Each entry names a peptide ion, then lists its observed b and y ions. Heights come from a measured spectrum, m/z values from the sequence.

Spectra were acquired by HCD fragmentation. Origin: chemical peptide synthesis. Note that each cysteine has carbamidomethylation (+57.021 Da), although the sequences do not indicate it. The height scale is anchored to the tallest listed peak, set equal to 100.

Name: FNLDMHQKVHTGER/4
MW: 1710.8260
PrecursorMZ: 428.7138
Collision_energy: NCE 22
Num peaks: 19
175.1190 1 y(1)
231.6190 2 y(4)(2+)
262.1186 16 b(2)
300.1484 3 y(5)(2+)
349.6826 1 y(6)(2+)
361.1830 2 y(3)
364.5284 4 y(9)(3+)
408.2085 29 y(10)(3+)
413.7301 2 y(7)(2+)
446.5508 18 y(11)(3+)
462.2307 6 y(4)
477.7594 5 y(8)(2+)
484.2455 100 y(12)(3+)
490.2296 3 b(4)
522.2598 96 y(13)(3+)
546.2889 7 y(9)(2+)
599.2896 3 y(5)
611.8091 4 y(10)(2+)
669.3226 12 y(11)(2+)

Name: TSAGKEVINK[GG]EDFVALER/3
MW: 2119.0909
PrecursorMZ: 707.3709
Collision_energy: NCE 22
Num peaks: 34
175.1190 10 y(1)
189.0870 23 b(2)
260.1241 2 b(3)
304.1616 12 y(2)
317.1456 3 b(4)
417.2456 17 y(3)
445.2405 4 b(5)
488.2827 64 y(4)
571.8118 43 b(10)(2+)
574.2831 10 b(6)
587.3511 48 y(5)
610.8171 41 y(9)(2+)
636.3331 40 b(11)(2+)
667.8386 47 y(10)(2+)
673.3515 35 b(7)
693.8466 42 b(12)(2+)
724.3806 25 y(11)(2+)
734.4196 51 y(6)
767.3808 21 b(13)(2+)
773.9149 4 y(12)(2+)
786.4356 57 b(8)
816.9150 28 b(14)(2+)
838.4361 7 y(13)(2+)
849.4465 100 y(7)
852.4336 9 b(15)(2+)
900.4785 23 b(9)
902.4836 6 y(14)(2+)
908.9756 8 b(16)(2+)
930.9943 25 y(15)(2+)
966.5129 62 y(16)(2+)
973.4969 6 b(17)(2+)
978.4891 70 y(8)
1010.0289 8 y(17)(2+)
1220.6270 5 y(9)

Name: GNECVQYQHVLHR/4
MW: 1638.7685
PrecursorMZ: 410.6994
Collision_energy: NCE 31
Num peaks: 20
172.0717 32 b(2)
175.1190 66 y(1)
262.6688 3 y(4)(2+)
301.1143 41 b(3)
312.1779 50 y(2)
318.1752 3 y(7)(3+)
331.1983 64 y(5)(2+)
395.2275 9 y(6)(2+)
425.2619 100 y(3)
461.1449 9 b(4)
476.7592 54 y(7)(2+)
524.3303 76 y(4)
528.2563 4 y(12)(3+)
540.7885 18 y(8)(2+)
560.2133 5 b(5)
590.3227 14 y(9)(2+)
661.3893 69 y(5)
670.3380 1 y(10)(2+)
789.4478 15 y(6)
952.5112 7 y(7)

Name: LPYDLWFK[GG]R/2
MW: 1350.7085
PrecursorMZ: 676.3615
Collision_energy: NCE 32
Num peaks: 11
175.1190 26 y(1)
211.1441 21 b(2)
417.2568 11 y(2)
489.2344 38 b(4)
564.3253 47 y(3)
619.8195 100 y(8)(2+)
750.4045 76 y(4)
863.4886 59 y(5)
978.5156 89 y(6)
1141.5789 94 y(7)
1238.6317 36 y(8)

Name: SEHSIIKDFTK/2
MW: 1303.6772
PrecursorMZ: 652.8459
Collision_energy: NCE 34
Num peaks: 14
147.1128 68 y(1)
248.1605 38 y(2)
354.1408 67 b(3)
395.2289 38 y(3)
441.1729 52 b(4)
510.2558 37 y(4)
544.8086 75 y(9)(2+)
554.2569 30 b(5)
638.3508 34 y(5)
667.3409 18 b(6)
751.4349 35 y(6)
864.5189 34 y(7)
951.5510 100 y(8)
1088.6099 16 y(9)

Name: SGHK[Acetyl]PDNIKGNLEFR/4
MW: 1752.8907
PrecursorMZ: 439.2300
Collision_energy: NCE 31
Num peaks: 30
145.0608 1 b(2)
161.5973 1 y(2)(2+)
175.1190 19 y(1)
282.1197 14 b(3)
322.1874 100 y(2)
332.6561 8 b(6)(2+)
389.6776 3 b(7)(2+)
432.2403 18 y(7)(2+)
434.8982 2 y(11)(3+)
435.2299 2 b(12)(3+)
451.2299 63 y(3)
452.2252 58 b(4)
488.7823 6 y(8)(2+)
510.2671 1 b(9)(2+)
537.2864 5 y(13)(3+)
538.7778 9 b(10)(2+)
545.8038 9 y(9)(2+)
549.2780 2 b(5)
556.2935 1 y(14)(3+)
564.3140 9 y(4)
595.7993 23 b(11)(2+)
603.3173 4 y(10)(2+)
651.8437 4 y(11)(2+)
652.3413 5 b(12)(2+)
664.3049 2 b(6)
678.3569 4 y(5)
735.3784 31 y(6)
778.3478 11 b(7)
863.4734 15 y(7)
891.4319 17 b(8)

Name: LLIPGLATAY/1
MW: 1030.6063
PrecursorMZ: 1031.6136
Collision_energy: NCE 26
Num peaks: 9
227.1754 2 b(2)
340.2595 1 b(3)
494.3337 7 b(5)
607.4178 8 b(6)
678.4549 10 b(7)
692.3614 100 y(7)
779.5026 6 b(8)
805.4454 9 y(8)
850.5397 8 b(9)